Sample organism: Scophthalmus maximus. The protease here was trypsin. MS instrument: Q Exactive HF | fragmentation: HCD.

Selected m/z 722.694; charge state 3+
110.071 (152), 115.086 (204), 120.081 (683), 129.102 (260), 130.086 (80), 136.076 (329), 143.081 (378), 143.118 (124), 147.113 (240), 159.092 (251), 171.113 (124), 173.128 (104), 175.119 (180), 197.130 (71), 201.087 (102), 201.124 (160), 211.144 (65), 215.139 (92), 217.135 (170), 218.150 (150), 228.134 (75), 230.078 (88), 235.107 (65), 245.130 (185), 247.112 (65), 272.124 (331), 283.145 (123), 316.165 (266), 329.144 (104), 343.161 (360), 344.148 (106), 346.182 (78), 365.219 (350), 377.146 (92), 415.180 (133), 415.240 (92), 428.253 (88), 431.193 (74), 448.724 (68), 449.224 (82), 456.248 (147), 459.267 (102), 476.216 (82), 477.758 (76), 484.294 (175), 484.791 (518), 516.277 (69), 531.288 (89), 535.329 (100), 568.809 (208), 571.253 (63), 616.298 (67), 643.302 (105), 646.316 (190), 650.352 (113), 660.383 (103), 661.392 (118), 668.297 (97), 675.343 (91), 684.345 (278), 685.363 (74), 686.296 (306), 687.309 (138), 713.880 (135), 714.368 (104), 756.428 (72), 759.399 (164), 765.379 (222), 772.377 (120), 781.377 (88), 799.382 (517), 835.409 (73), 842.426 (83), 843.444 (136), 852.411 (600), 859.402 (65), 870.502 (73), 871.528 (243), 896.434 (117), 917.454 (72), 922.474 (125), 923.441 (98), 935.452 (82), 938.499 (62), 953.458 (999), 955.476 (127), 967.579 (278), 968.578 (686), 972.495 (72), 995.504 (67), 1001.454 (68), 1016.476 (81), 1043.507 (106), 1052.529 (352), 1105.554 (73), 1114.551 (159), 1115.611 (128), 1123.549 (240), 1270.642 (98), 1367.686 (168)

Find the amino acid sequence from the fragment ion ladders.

The 3+ precursor at m/z 722.694 corresponds to a neutral mass of 2165.060 Da.

The y ions, taken from the C-terminus, build up from water plus a proton (19.018):
y1 147.113: +128.095 = K
y2 218.150: +71.037 = A
y3 365.219: +147.069 = F
y5 535.329: +170.110 = a mass that would fit A + V, or G + L/I
y6 650.352: +115.023 = D
y7 765.379: +115.027 = D
y8 852.411: +87.032 = S
y9 953.458: +101.047 = T
y10 1052.529: +99.071 = V
y11 1123.549: +71.020 = A
y13 1367.686: +244.137 = a mass that would fit F + P, or L/I + M
Between the last y ion and the whole peptide (MH+): 798.38 = a stretch that the mass alone does not identify

b series (read from the N-terminus; start 1.007, a proton):
b2 143.081: +142.074 = possibly A + A
b3 272.124: +129.043 = E
b4 343.161: +71.037 = A
b5 456.248: +113.087 = L/I
b7 686.296: +230.048 = possibly D + D
b8 799.382: +113.086 = L/I
b9 896.434: +97.052 = P
b10 1043.507: +147.073 = F
b11 1114.551: +71.044 = A

The steps fix [gap 142.074]EAL[gap 230.048]LPFAVTSDD[gap 170.110]FAK, where a mass stands for residues that they leave open. Mass does not tell L from I, so L stands for either.

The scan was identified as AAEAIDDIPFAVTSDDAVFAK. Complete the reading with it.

AA accounts for the 142.074 gap (calc. 142.074).
DD accounts for the 230.048 gap (calc. 230.054).
AV accounts for the 170.110 gap (calc. 170.106).
Peptide mass: 2165.053 Da (calculated).

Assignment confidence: confident, 99%
Annotated peaks: 115.086 is a2 | 120.081 is F immonium | 129.102 is y1-H2O | 130.086 is y1-NH3 | 143.081 is b2 | 143.118 is internal-AV-CO | 147.113 is y1 | 171.113 is internal-AV | 201.087 is internal-AE | 201.124 is y2-NH3 | 211.144 is internal-IP | 217.135 is internal-PF-CO | 218.150 is y2 | 245.130 is internal-PF | 272.124 is b3 | 316.165 is internal-PFA | 343.161 is b4 | 344.148 is internal-IDD | 365.219 is y3 | 415.180 is internal-AIDD | 428.253 is a5 | 456.248 is b5 | 535.329 is y5 | 650.352 is y6 | 668.297 is b7-H2O | 675.343 is y13-H2O^2 | 684.345 is y13^2 | 686.296 is b7 | 765.379 is y7 | 781.377 is b8-H2O | 799.382 is b8 | 852.411 is y8 | 896.434 is b9 | 935.452 is y9-H2O | 953.458 is y9 | 1043.507 is b10 | 1052.529 is y10 | 1105.554 is y11-H2O | 1114.551 is b11 | 1123.549 is y11 | 1270.642 is y12 | 1367.686 is y13